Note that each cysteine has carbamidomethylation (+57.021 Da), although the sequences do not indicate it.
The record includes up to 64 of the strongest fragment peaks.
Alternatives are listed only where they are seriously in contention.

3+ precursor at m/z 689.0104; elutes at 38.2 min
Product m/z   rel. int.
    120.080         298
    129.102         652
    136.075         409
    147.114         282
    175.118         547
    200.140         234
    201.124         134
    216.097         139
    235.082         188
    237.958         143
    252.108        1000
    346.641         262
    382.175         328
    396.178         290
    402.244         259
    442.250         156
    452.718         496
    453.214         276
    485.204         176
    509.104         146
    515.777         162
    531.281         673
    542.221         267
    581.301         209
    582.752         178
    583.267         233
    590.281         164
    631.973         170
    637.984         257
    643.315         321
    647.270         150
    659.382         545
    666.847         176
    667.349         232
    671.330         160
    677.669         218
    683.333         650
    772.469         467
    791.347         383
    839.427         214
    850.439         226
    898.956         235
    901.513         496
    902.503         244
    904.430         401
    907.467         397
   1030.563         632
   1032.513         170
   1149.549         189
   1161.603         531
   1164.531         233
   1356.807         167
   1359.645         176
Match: HNHTDSVLMEEIKENIR [high]
PTMs: none; Molecular formula: C86H141N27O30S; Calculated monoisotopic mass: 2064.0058 Da; Precursor error: +1.7 ppm; Intensity explained: 58%; Bonds covered: 11 of 16; Protein: 26S proteasome non-ATPase regulatory subunit 1 (rpn-2, Q18115); Observed mass: 2064.009 Da; Residues whose order the peaks leave open: H1-N2, H3-S6, N15-I16
Fragment matches: 175.118 y1, 402.244 y3, 531.281 y4, 659.382 y5, 772.469 y6, 901.513 y7, 1030.563 y8, 515.777 y8^2+, 1161.603 y9, 581.301 y9^2+, 907.467 y15^2+, 252.108 b2, 346.641 b6^2+, 791.347 b7, 396.178 b7^2+, 904.430 b8, 452.718 b8^2+, 1164.531 b10, 582.752 b10^2+, 647.270 b11^2+, 442.250 y7-H2O^2+, 898.956 y15-NH3^2+, 235.082 b2-NH3, 683.333 prec-NH3^3+

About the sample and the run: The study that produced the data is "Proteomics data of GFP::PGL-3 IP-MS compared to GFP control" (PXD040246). Sample origin: Caenorhabditis elegans. The peptides come from proteins digested with trypsin. Instrument used: Orbitrap Exploris 480. Fragmentation used: HCD.